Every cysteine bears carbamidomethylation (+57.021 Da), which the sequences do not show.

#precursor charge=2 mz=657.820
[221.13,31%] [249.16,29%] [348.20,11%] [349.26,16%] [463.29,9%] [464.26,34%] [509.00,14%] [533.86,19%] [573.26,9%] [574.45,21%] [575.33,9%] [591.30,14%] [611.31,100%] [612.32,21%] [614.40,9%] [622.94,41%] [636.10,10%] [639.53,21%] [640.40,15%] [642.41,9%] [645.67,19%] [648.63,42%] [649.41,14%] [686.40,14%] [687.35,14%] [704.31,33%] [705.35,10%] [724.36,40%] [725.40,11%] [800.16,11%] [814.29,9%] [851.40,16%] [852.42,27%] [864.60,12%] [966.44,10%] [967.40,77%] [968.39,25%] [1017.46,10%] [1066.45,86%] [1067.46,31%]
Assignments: 349.26 -> y3 +SSR; 464.26 -> y4 +D; 611.31 -> y5 +F; 724.36 -> y6 +I; 852.42 -> y7 +Q; 967.40 -> y8 +D; 1066.45 -> y9 +V; 533.86 -> y9^2+; 249.16 -> b2 +TF; 348.20 -> b3 +V; 463.29 -> b4 +D; 591.30 -> b5 +Q; 704.31 -> b6 +I; 851.40 -> b7 +F; 966.44 -> b8 +D; 573.26 -> b5-18; 686.40 -> b6-18; 687.35 -> b6-17; 221.13 -> a2; 648.63 -> precursor-18^2+; 612.32 -> y5 iso1; 705.35 -> b6 iso1; 725.40 -> y6 iso1; 968.39 -> y8 iso1; 1067.46 -> y9 iso1
Hits:
* TFVDQIFDSSR, 99%
Theoretical neutral mass: 1313.6252 Da
Intensity explained: 77%
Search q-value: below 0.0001
Residues whose order the peaks leave open: T1-F2, S9-R11

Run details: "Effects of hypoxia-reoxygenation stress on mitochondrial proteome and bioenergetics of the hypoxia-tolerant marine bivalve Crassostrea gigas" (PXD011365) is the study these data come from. Origin (species): Magallana gigas. Sample details: material: gill mitochondria; extract: phosphoprotein-enriched mitochondrial proteins. Protease: trypsin. Expect fragment mass errors of up to 0.5 m/z.